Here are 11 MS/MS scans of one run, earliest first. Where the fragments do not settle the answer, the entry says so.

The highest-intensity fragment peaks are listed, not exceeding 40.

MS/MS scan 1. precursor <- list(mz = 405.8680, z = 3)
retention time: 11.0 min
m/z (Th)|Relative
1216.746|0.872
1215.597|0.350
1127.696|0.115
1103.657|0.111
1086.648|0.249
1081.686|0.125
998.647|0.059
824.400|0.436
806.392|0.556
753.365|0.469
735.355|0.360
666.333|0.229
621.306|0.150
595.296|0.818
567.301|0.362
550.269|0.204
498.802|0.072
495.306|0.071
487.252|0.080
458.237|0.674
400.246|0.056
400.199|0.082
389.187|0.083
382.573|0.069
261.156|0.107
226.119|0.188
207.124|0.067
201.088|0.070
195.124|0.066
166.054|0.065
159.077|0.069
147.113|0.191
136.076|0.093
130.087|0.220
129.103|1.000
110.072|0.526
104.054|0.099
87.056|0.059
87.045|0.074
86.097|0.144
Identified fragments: {"129.103": "y1-H2O", "595.296": "b5", "458.237": "b4", "806.392": "b8-H2O", "110.072": "imm(H)", "753.365": "b7", "824.400": "b8", "567.301": "a5", "735.355": "b7-H2O", "1215.597": "parent", "666.333": "b6", "130.087": "y1-NH3", "550.269": "y5", "147.113": "y1", "621.306": "y6", "261.156": "y2", "104.054": "imm(M)", "159.077": "internal-AS", "87.056": "imm(N)"}
Top hit: RVSDHASAMNK (confidence 99%)
Mods: none | Precursor error: -0.4 ppm | Organism: Homo sapiens | Precursor neutral mass: 1214.582 Da | Stretches of unproven order: R1-D4

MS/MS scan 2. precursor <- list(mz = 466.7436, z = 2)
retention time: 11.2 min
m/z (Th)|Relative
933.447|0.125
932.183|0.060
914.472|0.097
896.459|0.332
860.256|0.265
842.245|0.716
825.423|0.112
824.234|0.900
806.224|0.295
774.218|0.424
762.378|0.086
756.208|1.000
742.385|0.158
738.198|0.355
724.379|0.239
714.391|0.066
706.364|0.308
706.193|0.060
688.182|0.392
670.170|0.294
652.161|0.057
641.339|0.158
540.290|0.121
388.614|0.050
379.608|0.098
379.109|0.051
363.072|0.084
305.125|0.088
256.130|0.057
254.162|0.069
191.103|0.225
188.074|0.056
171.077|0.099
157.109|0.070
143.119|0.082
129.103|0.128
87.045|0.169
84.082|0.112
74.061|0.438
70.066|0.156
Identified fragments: {"74.061": "imm(T)", "724.379": "b8-H2O", "191.103": "y2", "742.385": "b8", "641.339": "b7", "70.066": "imm(P)", "540.290": "b6", "825.423": "b9-H2O", "254.162": "b2", "714.391": "a8"}
Top hit: RPSGAATTTA (confidence 90%)
Mods: none | Precursor error: +0.4 ppm | Organism: Homo sapiens | Precursor neutral mass: 931.473 Da | Stretches of unproven order: R1-P2, S3-A6, T9-A10

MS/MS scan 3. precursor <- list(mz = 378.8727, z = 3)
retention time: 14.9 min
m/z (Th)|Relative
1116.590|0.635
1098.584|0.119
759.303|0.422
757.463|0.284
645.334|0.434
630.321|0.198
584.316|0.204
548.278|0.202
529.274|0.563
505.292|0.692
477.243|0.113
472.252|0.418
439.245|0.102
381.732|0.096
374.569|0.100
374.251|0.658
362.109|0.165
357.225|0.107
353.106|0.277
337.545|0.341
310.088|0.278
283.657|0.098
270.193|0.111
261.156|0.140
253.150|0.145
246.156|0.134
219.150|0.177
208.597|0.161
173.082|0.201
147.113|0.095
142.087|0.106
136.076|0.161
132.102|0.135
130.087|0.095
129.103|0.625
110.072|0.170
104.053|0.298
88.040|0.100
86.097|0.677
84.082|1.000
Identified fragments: {"84.082": "imm(K-NH3)", "505.292": "y4", "86.097": "imm(L/I)", "374.251": "y3", "129.103": "y1-H2O", "529.274": "b5", "472.252": "b4", "104.053": "imm(M)", "630.321": "b6", "253.150": "y4^2", "270.193": "b2", "357.225": "b3", "88.040": "imm(D)", "147.113": "y1", "130.087": "y1-NH3"}
Top hit: RLSDGTMARK (confidence 99%)
Mods: none | Precursor error: -1.1 ppm | Organism: Homo sapiens | Precursor neutral mass: 1133.596 Da | Stretches of unproven order: R1-L2, A8-R9

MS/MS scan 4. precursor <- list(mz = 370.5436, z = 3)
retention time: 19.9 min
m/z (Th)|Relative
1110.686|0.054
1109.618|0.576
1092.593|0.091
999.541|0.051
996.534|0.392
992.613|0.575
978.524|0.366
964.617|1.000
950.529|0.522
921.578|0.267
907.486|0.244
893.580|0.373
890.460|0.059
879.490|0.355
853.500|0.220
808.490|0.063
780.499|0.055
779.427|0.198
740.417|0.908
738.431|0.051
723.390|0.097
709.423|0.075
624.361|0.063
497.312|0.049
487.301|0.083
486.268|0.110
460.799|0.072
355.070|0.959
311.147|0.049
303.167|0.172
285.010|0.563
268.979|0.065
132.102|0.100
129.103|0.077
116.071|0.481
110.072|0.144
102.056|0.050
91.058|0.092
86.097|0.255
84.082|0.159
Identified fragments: {"1109.618": "parent", "950.529": "a8", "978.524": "b8", "879.490": "a7", "86.097": "imm(L/I)", "907.486": "b7", "779.427": "b6", "110.072": "imm(H)", "486.268": "b4", "132.102": "y1", "487.301": "y4", "624.361": "y5", "890.460": "b7-NH3", "102.056": "imm(E)"}
Top hit: RLSEHRQAL (confidence 99%)
Mods: none | Precursor error: -1.1 ppm | Organism: Homo sapiens | Precursor neutral mass: 1108.609 Da | Stretches of unproven order: R1-E4

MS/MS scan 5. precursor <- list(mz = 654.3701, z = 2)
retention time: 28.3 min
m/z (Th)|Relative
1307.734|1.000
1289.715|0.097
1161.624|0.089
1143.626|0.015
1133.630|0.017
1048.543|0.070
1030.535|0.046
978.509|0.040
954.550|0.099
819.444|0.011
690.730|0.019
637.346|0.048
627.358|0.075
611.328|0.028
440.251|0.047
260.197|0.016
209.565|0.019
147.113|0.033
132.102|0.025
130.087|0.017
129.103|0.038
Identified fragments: {"1307.734": "parent", "1161.624": "b9", "1048.543": "b8", "1030.535": "b8-H2O", "129.103": "y1-H2O", "147.113": "y1", "130.087": "y1-NH3", "1133.630": "a9", "260.197": "y2", "1143.626": "b9-H2O", "819.444": "b6"}
Top hit: KIREYEQTLK (confidence 90%)
Mods: none | Precursor error: +0.9 ppm | Organism: Homo sapiens | Precursor neutral mass: 1306.726 Da | Stretches of unproven order: K1-E6, Q7-T8

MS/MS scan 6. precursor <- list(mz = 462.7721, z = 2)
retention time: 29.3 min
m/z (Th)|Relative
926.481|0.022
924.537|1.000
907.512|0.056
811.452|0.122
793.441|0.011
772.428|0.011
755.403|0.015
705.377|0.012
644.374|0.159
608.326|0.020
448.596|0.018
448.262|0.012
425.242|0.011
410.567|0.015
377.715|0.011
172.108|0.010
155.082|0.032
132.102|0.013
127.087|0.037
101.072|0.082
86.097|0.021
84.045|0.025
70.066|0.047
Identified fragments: {"924.537": "parent", "70.066": "imm(P)", "86.097": "imm(L/I)", "608.326": "b6-NH3", "132.102": "y1", "705.377": "b7-NH3", "793.441": "b8"}
Top hit: RSRPAGPAL (confidence 60%)
Precursor neutral mass: 923.530 Da

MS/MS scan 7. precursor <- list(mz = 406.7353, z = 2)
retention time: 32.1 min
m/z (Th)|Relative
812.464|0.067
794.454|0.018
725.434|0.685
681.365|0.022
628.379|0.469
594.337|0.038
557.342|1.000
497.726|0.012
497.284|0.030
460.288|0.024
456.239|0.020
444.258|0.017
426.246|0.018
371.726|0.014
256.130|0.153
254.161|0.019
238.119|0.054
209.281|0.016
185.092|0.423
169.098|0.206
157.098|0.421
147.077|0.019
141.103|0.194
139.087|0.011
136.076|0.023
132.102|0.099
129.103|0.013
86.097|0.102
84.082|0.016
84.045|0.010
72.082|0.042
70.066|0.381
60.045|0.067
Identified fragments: {"557.342": "y5", "725.434": "y7", "628.379": "y6", "185.092": "b2", "157.098": "a2", "70.066": "imm(P)", "169.098": "internal-PA", "141.103": "internal-PA-CO", "256.130": "b3", "86.097": "imm(L/I)", "132.102": "y1", "60.045": "a1", "812.464": "parent", "238.119": "b3-H2O", "594.337": "internal-PAPRTA", "460.288": "y4", "681.365": "b7", "254.161": "internal-PR", "426.246": "internal-APRT"}
Top hit: SPAPRTAL (confidence 99%)
Mods: none | Precursor error: +1.0 ppm | Organism: Homo sapiens | Precursor neutral mass: 811.456 Da | Stretches of unproven order: R5-A7

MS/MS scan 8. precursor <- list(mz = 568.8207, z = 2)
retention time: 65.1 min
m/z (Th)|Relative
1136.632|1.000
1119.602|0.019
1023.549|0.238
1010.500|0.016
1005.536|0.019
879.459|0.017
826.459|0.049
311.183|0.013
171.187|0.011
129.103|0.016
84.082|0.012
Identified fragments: {"1136.632": "parent", "826.459": "y7", "1005.536": "b9", "311.183": "b3"}
Top hit: GPRPSPWARL (confidence 60%)
Precursor neutral mass: 1135.627 Da

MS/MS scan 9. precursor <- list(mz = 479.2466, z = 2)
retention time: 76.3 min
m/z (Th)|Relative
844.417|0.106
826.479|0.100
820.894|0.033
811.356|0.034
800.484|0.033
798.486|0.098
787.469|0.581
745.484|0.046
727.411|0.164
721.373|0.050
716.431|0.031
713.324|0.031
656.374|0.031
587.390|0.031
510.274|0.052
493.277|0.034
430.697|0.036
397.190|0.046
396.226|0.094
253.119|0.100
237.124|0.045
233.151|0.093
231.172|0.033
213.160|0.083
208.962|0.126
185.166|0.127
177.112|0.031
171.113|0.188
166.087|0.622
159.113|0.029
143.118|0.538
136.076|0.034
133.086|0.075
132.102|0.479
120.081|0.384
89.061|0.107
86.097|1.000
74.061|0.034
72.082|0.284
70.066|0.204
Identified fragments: {"86.097": "imm(L/I)", "166.087": "y1", "120.081": "imm(F)", "70.066": "imm(P)", "396.226": "b4", "721.373": "b7", "397.190": "internal-PPMA", "237.124": "y2", "493.277": "b5"}
Top hit: IPANPPMAF (confidence 99%)
Mods: none | Precursor error: -0.3 ppm | Organism: Homo sapiens | Precursor neutral mass: 956.479 Da | Stretches of unproven order: I1-N4, P6-M7

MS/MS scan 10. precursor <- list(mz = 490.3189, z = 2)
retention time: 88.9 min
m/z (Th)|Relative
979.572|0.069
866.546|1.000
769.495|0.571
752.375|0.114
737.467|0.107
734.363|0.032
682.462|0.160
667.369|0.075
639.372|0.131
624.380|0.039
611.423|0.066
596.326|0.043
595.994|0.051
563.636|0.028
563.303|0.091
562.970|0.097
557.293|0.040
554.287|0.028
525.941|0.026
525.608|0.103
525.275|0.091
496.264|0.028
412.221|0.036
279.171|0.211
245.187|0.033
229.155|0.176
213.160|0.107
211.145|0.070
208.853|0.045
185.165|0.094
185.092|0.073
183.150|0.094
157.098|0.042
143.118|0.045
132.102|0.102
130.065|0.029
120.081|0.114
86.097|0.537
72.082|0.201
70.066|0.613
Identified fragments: {"866.546": "y8", "70.066": "imm(P)", "769.495": "y7", "86.097": "imm(L/I)", "682.462": "y6", "132.102": "y1", "183.150": "a2", "185.092": "internal-PS", "211.145": "b2", "611.423": "y5", "157.098": "internal-PS-CO", "245.187": "y2"}
Top hit: LPSALRPLL (confidence 99%)
Mods: none | Precursor error: +0.7 ppm | Organism: Homo sapiens | Precursor neutral mass: 978.623 Da | Stretches of unproven order: L5-P7

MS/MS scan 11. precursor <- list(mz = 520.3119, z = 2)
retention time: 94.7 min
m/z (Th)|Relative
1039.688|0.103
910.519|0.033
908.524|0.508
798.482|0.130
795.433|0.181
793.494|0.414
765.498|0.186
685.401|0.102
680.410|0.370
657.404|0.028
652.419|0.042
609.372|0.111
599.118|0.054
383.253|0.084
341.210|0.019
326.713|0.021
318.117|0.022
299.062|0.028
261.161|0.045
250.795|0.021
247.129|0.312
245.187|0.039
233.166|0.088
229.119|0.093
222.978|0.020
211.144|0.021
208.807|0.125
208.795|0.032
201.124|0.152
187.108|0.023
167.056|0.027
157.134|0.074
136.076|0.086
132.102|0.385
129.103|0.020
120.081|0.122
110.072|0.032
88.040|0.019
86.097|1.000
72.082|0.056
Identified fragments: {"86.097": "imm(L/I)", "908.524": "b8", "793.494": "b7", "132.102": "y1", "680.410": "b6", "247.129": "y2", "765.498": "a7", "609.372": "b5", "229.119": "y2-H2O", "652.419": "a6", "211.144": "b2", "88.040": "imm(D)"}
Top hit: LPRLEALDL (confidence 99%)
Mods: none | Precursor error: +1.8 ppm | Organism: Homo sapiens | Precursor neutral mass: 1038.609 Da | Stretches of unproven order: L1-P2, R3-E5

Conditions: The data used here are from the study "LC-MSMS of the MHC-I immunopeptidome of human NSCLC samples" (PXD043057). Sample organism: Homo sapiens. Recorded for this sample: material: lung tumor tissue; clinical group: non-small cell lung carcinoma; extract: MHC class I immunoprecipitation (W6/32), eluted peptides. There was no protease digestion in this experiment. Which instrument? orbitrap.